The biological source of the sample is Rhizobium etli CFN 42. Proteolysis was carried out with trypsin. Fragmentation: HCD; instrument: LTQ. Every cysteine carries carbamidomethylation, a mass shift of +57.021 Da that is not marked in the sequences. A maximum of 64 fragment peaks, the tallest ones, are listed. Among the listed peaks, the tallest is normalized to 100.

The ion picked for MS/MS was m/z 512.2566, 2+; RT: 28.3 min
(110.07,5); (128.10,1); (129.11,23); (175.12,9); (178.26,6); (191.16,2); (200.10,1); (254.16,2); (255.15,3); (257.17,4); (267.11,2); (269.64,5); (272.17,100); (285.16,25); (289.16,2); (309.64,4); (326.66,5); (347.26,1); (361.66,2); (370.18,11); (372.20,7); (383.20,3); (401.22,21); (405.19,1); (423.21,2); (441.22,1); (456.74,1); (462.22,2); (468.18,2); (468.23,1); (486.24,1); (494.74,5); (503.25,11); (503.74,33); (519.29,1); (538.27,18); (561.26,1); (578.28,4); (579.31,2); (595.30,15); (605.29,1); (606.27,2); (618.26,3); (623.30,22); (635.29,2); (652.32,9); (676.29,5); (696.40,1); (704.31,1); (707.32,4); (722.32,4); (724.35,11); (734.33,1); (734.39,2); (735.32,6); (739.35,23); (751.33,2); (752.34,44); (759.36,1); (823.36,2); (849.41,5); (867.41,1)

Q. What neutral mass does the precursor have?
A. Take the m/z, subtract 1.00728, multiply what remains by 2, and you get 1022.499 Da.

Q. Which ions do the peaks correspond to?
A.
175.12	y(1) +R
272.17	y(2) +P
401.22	y(3) +E
538.27	y(4) +H
269.64	y(4)(2+)
652.32	y(5) +N
326.66	y(5)(2+)
739.35	y(6) +S
370.18	y(6)(2+)
285.16	b(2) +QR
372.20	b(3) +S
623.30	b(5) +NH
752.34	b(6) +E
254.16	y(2)-H2O
255.15	y(2)-NH3
383.20	y(3)-H2O
635.29	y(5)-NH3
722.32	y(6)-NH3
361.66	y(6)-NH3(2+)
468.23	b(4)-H2O
605.29	b(5)-H2O
606.27	b(5)-NH3
735.32	b(6)-NH3
257.17	a(2)
595.30	a(5)
724.35	a(6)
503.25	precursor-H2O(2+)
503.74	precursor-NH3(2+)
267.11	internal HE
468.18	internal SNHE
110.07	immonium H

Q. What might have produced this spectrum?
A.
#1 QRSNHEPR (confident)

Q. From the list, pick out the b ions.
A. b2, b3, b5 and b6.

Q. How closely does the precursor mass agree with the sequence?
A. Calculated m/z 512.2576 implies an error of -1.9 ppm.

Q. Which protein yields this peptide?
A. Putative PurR-regulated permease PerM (GGE46_000819, A0A7W7EDU1), residues 7 to 14.